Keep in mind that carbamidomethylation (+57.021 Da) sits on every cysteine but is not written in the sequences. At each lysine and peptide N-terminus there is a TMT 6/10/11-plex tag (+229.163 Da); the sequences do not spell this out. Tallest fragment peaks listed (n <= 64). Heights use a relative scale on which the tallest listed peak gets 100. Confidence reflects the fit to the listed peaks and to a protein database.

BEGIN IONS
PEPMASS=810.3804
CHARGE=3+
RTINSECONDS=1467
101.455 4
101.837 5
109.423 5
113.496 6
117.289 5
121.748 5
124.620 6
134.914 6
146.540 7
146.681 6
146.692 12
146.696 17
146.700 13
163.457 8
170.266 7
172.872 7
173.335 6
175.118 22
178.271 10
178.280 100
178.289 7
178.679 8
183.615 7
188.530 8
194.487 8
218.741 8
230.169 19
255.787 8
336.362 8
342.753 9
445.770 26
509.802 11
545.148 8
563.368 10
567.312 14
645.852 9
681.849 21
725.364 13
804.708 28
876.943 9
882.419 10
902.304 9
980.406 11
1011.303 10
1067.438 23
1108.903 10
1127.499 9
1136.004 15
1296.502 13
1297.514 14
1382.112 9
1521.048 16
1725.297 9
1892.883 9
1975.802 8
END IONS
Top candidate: STKDQDNDSTTENCAER
Probability: 90%
Competing matches: none
Chemical formula: C89[13C]8H159N27[15N]2O41S
Calculated monoisotopic mass: 2428.1178 Da
Mass error: +0.6 ppm
Backbone bonds with an ion: 6 of 16
Measured neutral mass: 2428.119 Da
Cleavage: one end was not made by the enzyme
Order taken from the database: S1-D4, N7-D8, T10-E16
Fragment ions: precursor-NH3+++ = 804.71, b4++ = 445.77, y9 = 1067.44, y1 = 175.12, b8++ = 681.85, tag ion = 230.17, b6++ = 567.31, y11 13C = 1297.51, y11 = 1296.50, b9++ = 725.36, y8 = 980.41, b5++ = 509.80, b12-NH3++ = 882.42

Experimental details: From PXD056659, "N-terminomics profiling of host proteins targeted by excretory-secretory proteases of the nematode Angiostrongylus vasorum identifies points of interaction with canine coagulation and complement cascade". Species listed for the study: Canis lupus familiaris and Angiostrongylus vasorum. Recorded for this sample: material: serum; health: healthy; tmt channels: Angiostrongylus vasorum ESP-treated and PBS control, 5 dogs each; extract: post-polymer N-terminal peptides (TAILS). Proteolytic enzyme: trypsin. Tandem mass spectra were obtained on Orbitrap Fusion Lumos by means of HCD fragmentation.